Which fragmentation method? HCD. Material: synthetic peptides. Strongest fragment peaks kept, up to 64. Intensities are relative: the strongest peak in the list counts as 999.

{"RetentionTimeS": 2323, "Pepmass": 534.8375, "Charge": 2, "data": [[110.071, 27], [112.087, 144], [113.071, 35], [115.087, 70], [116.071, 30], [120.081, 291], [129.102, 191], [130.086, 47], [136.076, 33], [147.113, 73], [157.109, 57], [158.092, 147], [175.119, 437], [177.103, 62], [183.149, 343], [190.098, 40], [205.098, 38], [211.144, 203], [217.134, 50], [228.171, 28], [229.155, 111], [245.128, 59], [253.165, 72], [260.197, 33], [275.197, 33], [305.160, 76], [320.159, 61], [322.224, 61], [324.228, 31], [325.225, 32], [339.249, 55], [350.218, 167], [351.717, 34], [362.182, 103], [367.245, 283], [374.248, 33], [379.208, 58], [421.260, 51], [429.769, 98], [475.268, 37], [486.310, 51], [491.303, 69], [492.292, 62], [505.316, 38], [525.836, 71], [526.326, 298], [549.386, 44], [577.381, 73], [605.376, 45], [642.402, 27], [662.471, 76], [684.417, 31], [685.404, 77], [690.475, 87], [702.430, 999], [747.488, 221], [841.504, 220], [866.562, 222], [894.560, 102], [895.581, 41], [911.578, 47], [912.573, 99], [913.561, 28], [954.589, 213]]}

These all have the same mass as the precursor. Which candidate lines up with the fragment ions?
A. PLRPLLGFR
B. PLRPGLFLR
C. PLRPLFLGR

PLRPLLGFR, listed as A. Compare the matched b and y ions: 14 for A, 9 for B and 11 for C.

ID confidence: 99%
Matched peaks: 112.087 Imm-R-NH3 | 120.081 Imm-F | 157.109 y1-H2O | 158.092 y1-NH3 | 175.119 y1 | 177.103 GF-CO internal | 183.149 a2 | 205.098 GF internal | 211.144 b2 | 305.160 y2-NH3 | 324.228 PLL internal | 339.249 a3 | 350.218 b3-NH3 | 351.717 y6++ | 362.182 y3-NH3 | 367.245 b3 | 374.248 b7++ | 379.208 y3 | 421.260 y7-NH3++ | 429.769 y7++ | 475.268 y4-NH3 | 486.310 y8++ | 492.292 y4 | 525.836 precursor-H2O++ | 526.326 precursor-NH3++ | 549.386 a5 | 577.381 b5 | 605.376 y5 | 685.404 y6-NH3 | 702.430 y6 | 747.488 b7 | 841.504 y7-NH3 | 866.562 a8 | 894.560 b8 | 954.589 y8-NH3